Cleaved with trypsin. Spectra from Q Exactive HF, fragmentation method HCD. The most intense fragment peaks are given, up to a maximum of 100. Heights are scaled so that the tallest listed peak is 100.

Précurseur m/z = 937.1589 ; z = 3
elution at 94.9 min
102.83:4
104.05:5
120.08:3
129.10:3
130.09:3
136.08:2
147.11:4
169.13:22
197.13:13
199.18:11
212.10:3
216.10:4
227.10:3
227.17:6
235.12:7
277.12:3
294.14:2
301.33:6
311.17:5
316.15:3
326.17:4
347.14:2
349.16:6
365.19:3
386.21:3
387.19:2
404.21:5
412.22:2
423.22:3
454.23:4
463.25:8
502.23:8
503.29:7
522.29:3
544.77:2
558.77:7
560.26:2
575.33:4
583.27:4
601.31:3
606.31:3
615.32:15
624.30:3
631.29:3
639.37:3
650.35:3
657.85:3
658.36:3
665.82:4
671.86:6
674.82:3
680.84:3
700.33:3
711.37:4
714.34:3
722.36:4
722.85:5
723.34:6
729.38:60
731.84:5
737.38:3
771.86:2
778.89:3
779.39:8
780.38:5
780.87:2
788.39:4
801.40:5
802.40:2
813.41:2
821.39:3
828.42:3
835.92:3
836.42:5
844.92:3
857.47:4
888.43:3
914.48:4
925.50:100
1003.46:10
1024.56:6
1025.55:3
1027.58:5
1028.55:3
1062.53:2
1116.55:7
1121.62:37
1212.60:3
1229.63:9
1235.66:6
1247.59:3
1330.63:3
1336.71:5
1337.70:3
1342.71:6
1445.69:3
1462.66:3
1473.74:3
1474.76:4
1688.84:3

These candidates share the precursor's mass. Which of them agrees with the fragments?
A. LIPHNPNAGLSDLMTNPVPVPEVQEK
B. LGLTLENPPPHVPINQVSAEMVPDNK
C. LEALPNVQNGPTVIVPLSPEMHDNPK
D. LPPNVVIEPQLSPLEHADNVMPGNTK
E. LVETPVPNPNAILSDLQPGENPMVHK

A, namely LIPHNPNAGLSDLMTNPVPVPEVQEK.

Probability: 0.99
Peaks accounted for: {"y1": 147.11, "y3": 404.21, "y4": 503.29, "y6": 729.38, "y6²⁺": 365.19, "y8": 925.50, "y8²⁺": 463.25, "y9": 1024.56, "y10": 1121.62, "y11": 1235.66, "y12": 1336.71, "b2": 227.17, "b5": 575.33, "b8": 857.47, "b9": 914.48, "b10": 1027.58, "b12": 1229.63, "b12²⁺": 615.32, "b13": 1342.71, "b13²⁺": 671.86, "b14": 1473.74, "b14²⁺": 737.38, "b16": 1688.84, "b16²⁺": 844.92, "y1-H2O": 129.10, "y1-NH3": 130.09, "y3-H2O": 386.21, "y3-NH3": 387.19, "y6-H2O": 711.37, "b12-NH3": 1212.60, "b12-H2O²⁺": 606.31, "b15-H2O²⁺": 778.89, "b15-NH3²⁺": 779.39, "b16-H2O²⁺": 835.92, "b16-NH3²⁺": 836.42, "a2": 199.18, "int. PV-CO": 169.13, "int. PV": 197.13, "int. NP": 212.10, "int. TN": 216.10, "int. PE": 227.10, "int. PH": 235.12, "int. NPV": 311.17, "int. LSD": 316.15, "int. VPE": 326.17, "int. MTN": 347.14, "int. PHN": 349.16, "int. TNPV": 412.22, "int. PVPE": 423.22, "int. PEVQ": 454.23, "int. PVPEV": 522.29, "int. PHNPN": 560.26, "int. PEVQE": 583.27, "int. PHNPNA": 631.29, "int. PVPEVQ": 650.35, "Imm-M": 104.05, "b14+i": 1474.76}